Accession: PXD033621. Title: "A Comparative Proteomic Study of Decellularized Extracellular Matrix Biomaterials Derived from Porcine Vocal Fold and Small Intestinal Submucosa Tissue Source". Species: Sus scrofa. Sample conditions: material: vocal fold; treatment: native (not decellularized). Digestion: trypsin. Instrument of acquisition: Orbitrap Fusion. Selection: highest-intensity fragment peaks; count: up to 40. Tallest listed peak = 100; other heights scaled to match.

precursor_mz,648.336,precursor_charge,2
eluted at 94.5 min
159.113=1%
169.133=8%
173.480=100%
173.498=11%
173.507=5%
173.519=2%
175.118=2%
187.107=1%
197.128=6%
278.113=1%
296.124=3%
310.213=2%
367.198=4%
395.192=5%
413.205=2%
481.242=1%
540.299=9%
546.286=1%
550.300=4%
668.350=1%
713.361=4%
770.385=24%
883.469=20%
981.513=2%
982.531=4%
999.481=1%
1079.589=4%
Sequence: ESPVLGYFIDR - 99%
Elemental formula: C60H90N14O18
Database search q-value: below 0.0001
Residues whose order the peaks leave open: E1-S2, F8-D10
Ion assignments: y1 = 175.118 | b3-H2O = 296.124 | PVL internal = 310.213 | b4-H2O = 395.192 | b4 = 413.205 | LGYF internal = 481.242 | y9 2+ = 540.299 | y4 = 550.300 | y5 = 713.361 | y6 = 770.385 | y7 = 883.469 | y8 = 982.531 | y9 = 1079.589